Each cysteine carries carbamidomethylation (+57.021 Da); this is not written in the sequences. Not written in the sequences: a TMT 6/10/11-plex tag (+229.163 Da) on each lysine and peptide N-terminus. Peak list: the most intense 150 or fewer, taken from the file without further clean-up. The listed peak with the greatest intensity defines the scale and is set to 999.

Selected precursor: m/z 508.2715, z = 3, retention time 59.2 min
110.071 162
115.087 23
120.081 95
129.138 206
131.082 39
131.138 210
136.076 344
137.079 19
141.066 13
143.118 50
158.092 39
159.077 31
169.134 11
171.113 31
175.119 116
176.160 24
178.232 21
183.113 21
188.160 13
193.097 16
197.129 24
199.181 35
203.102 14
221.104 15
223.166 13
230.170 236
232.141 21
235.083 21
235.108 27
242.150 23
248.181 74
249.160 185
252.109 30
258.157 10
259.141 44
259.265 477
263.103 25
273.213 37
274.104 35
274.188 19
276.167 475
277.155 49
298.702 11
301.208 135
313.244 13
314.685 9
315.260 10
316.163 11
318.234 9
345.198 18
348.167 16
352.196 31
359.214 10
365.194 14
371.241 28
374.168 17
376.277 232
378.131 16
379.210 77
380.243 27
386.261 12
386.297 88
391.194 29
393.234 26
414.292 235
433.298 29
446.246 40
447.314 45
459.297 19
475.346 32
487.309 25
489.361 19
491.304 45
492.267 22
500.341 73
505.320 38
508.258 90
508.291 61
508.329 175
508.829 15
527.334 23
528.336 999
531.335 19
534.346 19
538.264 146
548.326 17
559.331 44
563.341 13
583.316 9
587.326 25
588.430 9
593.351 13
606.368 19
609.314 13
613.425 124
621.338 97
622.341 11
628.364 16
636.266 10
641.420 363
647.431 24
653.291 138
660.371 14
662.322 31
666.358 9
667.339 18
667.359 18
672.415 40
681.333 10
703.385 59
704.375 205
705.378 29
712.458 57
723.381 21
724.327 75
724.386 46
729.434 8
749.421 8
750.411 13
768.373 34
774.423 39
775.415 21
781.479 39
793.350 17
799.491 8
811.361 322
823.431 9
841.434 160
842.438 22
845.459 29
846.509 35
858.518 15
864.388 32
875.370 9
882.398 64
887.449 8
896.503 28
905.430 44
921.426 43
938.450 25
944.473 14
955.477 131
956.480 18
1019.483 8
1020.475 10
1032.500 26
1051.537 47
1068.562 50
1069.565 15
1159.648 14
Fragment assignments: 175.119 y1, 276.167 y2, 391.194 y3, 538.264 y4, 653.291 y5, 724.327 y6, 811.361 y7, 882.398 y8, 301.208 b1, 414.292 b2, 528.336 b3, 641.420 b4, 712.458 b5, 799.491 b6, 158.092 y1-NH3, 258.157 y2-H2O, 259.141 y2-NH3, 374.168 y3-NH3, 636.266 y5-NH3, 793.350 y7-H2O, 864.388 y8-H2O, 781.479 b6-H2O, 273.213 a1, 386.297 a2, 500.341 a3, 613.425 a4, 131.082 int(AS-CO), 141.066 int(AS-H2O), 159.077 int(AS), 235.108 int(DF-CO), 263.103 int(DF), 274.104 int(SAD), 378.131 int(DFD), 120.081 immonium F, 230.170 cleaved tag, 129.138 reporter ion, 131.138 reporter ion
Call: AINLASADFDTR
Probability: 99%
Modified residues: only the fixed ones; Chemical formula: C63[13C]4H108N17[15N]O22; Mass error: -4.2 ppm; Explained intensity: 50%; Bond coverage: 11 of 11; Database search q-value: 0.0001; Species: Bacillus subtilis; Observed mass: 1521.793 Da; Order taken from the database: none

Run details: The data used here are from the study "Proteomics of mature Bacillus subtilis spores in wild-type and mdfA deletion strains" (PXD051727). The sample was prepared from Bacillus subtilis PY79. Sample details: strain: PY79; material: mature spores; extract: high pH reversed-phase peptide fraction; fraction: 4. Enzymatic digestion was performed using trypsin. The spectra were recorded on Orbitrap Fusion.